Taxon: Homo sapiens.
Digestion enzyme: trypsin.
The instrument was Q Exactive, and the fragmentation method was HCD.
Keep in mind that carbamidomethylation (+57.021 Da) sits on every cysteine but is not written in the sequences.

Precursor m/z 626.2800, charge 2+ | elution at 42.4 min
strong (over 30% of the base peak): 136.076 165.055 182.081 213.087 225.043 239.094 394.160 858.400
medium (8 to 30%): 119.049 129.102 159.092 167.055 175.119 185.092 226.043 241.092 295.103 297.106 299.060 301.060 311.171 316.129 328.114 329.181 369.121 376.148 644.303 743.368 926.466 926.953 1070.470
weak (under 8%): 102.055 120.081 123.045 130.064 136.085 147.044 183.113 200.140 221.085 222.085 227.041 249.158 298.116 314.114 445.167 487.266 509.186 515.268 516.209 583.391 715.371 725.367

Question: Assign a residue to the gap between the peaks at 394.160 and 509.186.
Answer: The observed gap, 115.026, agrees with the residue mass of aspartate (D), 115.027.

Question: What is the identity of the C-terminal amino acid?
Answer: Tyrosine, written Y.

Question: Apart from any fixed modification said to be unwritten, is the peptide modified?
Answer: Nope.

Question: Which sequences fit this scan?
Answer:
#1 KAEWEVDPDY: very high

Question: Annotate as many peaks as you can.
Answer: 102.06 = imm. E, 136.08 = imm. Y, 159.09 = imm. W, 182.08 = y1, 183.11 = b2-NH3, 185.09 = int DP-CO, 200.14 = b2, 213.09 = int DP, 297.11 = y2, 298.12 = int EW-H2O, 311.17 = b3-H2O, 316.13 = int EW, 328.11 = int DPD, 329.18 = b3, 376.15 = y3-H2O, 394.16 = y3, 445.17 = int EWE, 487.27 = a4, 509.19 = y4, 515.27 = b4, 516.21 = int AEWE, 644.30 = b5, 715.37 = a6, 725.37 = b6-H2O, 743.37 = b6, 858.40 = b7, 1070.47 = b9

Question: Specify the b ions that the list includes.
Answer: b2, b3, b4, b5, b6, b7 and b9.

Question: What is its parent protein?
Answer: Extracellular serine/threonine protein kinase FAM20C (FAM20C, Q8IXL6), residues 416 to 425.

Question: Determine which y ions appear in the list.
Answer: y1, y2, y3 and y4.

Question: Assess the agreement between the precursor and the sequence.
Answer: Error -0.1 ppm vs. calculated m/z 626.2800.